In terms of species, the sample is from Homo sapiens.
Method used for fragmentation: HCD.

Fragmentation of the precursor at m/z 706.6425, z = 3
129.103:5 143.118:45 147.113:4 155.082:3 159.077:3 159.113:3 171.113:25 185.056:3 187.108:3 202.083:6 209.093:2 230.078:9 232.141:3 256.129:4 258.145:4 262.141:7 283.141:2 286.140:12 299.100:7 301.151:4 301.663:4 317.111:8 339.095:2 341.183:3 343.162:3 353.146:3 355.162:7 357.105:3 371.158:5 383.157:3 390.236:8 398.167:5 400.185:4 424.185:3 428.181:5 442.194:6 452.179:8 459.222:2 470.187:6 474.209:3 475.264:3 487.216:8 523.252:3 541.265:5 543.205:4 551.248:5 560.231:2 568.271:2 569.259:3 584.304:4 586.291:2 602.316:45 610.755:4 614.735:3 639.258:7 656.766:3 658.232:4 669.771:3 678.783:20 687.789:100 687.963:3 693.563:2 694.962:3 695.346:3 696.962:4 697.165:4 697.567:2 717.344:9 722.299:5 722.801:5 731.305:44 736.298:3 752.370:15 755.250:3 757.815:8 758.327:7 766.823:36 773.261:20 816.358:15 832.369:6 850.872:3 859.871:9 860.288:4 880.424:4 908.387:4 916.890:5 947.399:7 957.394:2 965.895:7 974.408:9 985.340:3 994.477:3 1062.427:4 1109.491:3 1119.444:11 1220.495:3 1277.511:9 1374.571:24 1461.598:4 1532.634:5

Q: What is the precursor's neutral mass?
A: 2116.906 Da, the result of (m/z minus 1.00728) times 3.

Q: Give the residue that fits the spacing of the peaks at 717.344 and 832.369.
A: The residue mass of aspartate (D) is 115.027, which matches the gap of 115.025.

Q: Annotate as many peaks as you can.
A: 147.113 -> y1 +K | 262.141 -> y2 +D | 390.236 -> y3 +K | 602.316 -> y5 +PD | 301.663 -> y5++ | 717.344 -> y6 +D | 832.369 -> y7 +D | 947.399 -> y8 +D | 1062.427 -> y9 +D | 1119.444 -> y10 +G | 560.231 -> y10++ | 1220.495 -> y11 +T | 610.755 -> y11++ | 1277.511 -> y12 +G | 639.258 -> y12++ | 1374.571 -> y13 +P | 687.789 -> y13++ | 1461.598 -> y14 +S | 731.305 -> y14++ | 1532.634 -> y15 +A | 766.823 -> y15++ | 816.358 -> y16++ +V | 859.871 -> y17++ +S | 916.890 -> y18++ +N | 974.408 -> y19++ +D | 171.113 -> b2 +GL | 286.140 -> b3 +D | 400.185 -> b4 +N | 487.216 -> b5 +S | 586.291 -> b6 +V | 129.103 -> y1-H2O | 187.108 -> y3-NH3++ | 584.304 -> y5-H2O | 678.783 -> y13-H2O++ | 722.299 -> y14-H2O++ | 757.815 -> y15-H2O++ | 850.872 -> y17-H2O++ | 908.387 -> y18-NH3++ | 965.895 -> y19-NH3++ | 383.157 -> b4-NH3 | 470.187 -> b5-NH3 | 568.271 -> b6-H2O | 569.259 -> b6-NH3 | 880.424 -> b10-H2O | 143.118 -> a2 | 258.145 -> a3 | 459.222 -> a5 | 155.082 -> int. PG | 159.077 -> int. AS | 202.083 -> int. NS | 230.078 -> int. DN | 256.129 -> int. ASP | 283.141 -> int. NSV-H2O | 299.100 -> int. DNS-H2O | 301.151 -> int. NSV | 317.111 -> int. DNS | 341.183 -> int. PDK | 343.162 -> int. LDN | 428.181 -> int. PGTGD | 543.205 -> int. PGTGDD | 722.801 -> y14-H2O++ 13C

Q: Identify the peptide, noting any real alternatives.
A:
1. GLDNSVASPGTGDDDDPDKDK [99%]

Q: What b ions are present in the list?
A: b2, b3, b4, b5 and b6.